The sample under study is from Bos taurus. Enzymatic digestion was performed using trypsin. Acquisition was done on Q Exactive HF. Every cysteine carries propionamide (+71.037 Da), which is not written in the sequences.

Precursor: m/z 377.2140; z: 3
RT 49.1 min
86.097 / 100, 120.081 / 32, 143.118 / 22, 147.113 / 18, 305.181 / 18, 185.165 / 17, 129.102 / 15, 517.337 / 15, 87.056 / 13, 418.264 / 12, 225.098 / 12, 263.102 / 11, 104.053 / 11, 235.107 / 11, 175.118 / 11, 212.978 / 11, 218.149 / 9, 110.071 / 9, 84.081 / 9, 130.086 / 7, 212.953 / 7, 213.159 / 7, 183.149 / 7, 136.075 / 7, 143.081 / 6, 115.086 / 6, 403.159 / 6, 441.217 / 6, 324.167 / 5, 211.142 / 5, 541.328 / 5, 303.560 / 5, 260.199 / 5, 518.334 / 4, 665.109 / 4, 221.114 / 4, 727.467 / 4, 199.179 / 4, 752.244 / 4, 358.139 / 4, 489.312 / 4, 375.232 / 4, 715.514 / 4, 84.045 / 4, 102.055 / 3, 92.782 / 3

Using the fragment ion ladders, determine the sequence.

At charge 3+, a precursor m/z of 377.2140 gives a neutral mass of 1128.620 Da.

The y series goes from the C-terminus, and its starting value is water plus a proton (19.018):
y1 147.113: +128.095 = K
y2 218.149: +71.036 = A
y3 305.181: +87.032 = S
y4 418.264: +113.083 = L/I
y5 517.337: +99.073 = V
y7 727.467: +210.130 = tentatively L/I + P, order unknown
Gap between the last y ion and the whole peptide (MH+): 402.16 = an unresolved gap

From a start of one proton (1.007), the b ions read from the N-terminal end:
b2 143.081: +142.074 = a mass that would fit A + A
b4 403.159: +260.078 = tentatively E + M, order unknown

Partial sequence: [142.074][260.078][210.130]VLSAK. Leu and Ile weigh the same, so both are written L.

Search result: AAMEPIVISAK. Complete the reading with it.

AA weighs 142.074, for the gap of 142.074.
ME weighs 260.083, for the gap of 260.078.
PI weighs 210.137, for the gap of 210.130.
Calculated mass 1128.621 Da; observed 1128.620 Da.

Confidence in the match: 99%
Assigned peaks: 147.113 -> y1, 218.149 -> y2, 305.181 -> y3, 418.264 -> y4, 517.337 -> y5, 727.467 -> y7, 143.081 -> b2, 403.159 -> b4, 129.102 -> y1-H2O, 130.086 -> y1-NH3, 115.086 -> a2, 183.149 -> int. PI-CO, 185.165 -> int. IV-CO, 211.142 -> int. PI, 213.159 -> int. IV, 358.139 -> int. MEP, 84.045 -> imm(E-H2O), 84.081 -> imm(K-NH3), 86.097 -> imm(L/I), 102.055 -> imm(E), 104.053 -> imm(M)